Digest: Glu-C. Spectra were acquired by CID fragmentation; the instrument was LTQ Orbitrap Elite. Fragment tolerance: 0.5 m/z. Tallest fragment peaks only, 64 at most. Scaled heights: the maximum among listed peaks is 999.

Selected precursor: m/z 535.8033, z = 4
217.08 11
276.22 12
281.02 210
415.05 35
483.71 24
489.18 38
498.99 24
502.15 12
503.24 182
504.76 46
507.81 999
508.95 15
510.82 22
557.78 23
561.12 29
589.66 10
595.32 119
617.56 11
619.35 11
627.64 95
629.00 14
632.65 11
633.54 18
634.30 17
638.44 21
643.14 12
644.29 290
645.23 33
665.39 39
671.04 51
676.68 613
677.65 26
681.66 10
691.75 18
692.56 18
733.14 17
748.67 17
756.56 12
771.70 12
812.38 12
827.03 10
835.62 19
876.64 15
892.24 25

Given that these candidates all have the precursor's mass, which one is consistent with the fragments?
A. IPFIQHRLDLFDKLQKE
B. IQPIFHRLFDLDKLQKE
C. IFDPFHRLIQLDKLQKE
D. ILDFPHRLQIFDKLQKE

A = IPFIQHRLDLFDKLQKE.

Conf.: 0.99
Peak assignments: 503.24 = b8(2+), 510.82 = y8(2+), 561.12 = b9(2+), 595.32 = y14(3+), 644.29 = y15(3+), 676.68 = y16(3+), 892.24 = y14(2+)